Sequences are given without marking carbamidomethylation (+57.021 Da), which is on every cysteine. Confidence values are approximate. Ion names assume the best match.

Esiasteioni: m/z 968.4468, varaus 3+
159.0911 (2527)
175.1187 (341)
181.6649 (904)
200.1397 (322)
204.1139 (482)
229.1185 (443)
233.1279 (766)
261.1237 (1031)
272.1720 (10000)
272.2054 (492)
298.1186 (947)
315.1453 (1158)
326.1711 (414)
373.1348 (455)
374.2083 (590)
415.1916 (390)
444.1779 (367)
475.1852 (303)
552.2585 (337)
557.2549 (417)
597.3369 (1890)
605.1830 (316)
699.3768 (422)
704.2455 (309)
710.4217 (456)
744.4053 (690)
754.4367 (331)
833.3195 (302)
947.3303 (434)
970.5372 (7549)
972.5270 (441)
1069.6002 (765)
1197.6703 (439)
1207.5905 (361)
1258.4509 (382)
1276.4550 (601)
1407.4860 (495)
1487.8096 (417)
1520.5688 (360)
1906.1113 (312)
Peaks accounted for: 175.1187 y1 +R, 272.1720 y2 +P, 597.3369 y5 +PID, 710.4217 y6 +L, 970.5372 y8 +PY, 1069.6002 y9 +V, 1197.6703 y10 +Q, 229.1185 b2 +LD, 557.2549 b6, 947.3303 b9 +DCD, 1276.4550 b12 +VDD, 1407.4860 b13 +M, 1520.5688 b14 +L, 1258.4509 b12-H2O, 233.1279 int PY-CO, 261.1237 int PY, 315.1453 int WQ, 326.1711 int PID, 373.1348 int DADA, 374.2083 int PYL, 475.1852 int DDML, 159.0911 immonium W
Assignment: LDADAADCDVDDMLWQVPYLPIDPR
Confidence: confident
Modified residues: only the fixed ones | Formula: C127H191N31O43S2 | Calculated monoisotopic mass: 2902.3153 Da | Precursor mass error: +1.1 ppm | Matched intensity: 80% | Bond coverage: 13 of 24 | Protein: 2-isopropylmalate synthase (leuA, P9WQB3) | Species: Mycobacterium tuberculosis | Precursor neutral mass: 2902.319 Da | Order not shown by the fragments: L1-D2, A3-A6, D7-D9, V10-D12, P18-Y19, P21-D23

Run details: Origin (species): Mycobacterium tuberculosis H37Rv. Proteins were proteolysed with trypsin. Tandem mass spectra were obtained on Orbitrap Eclipse.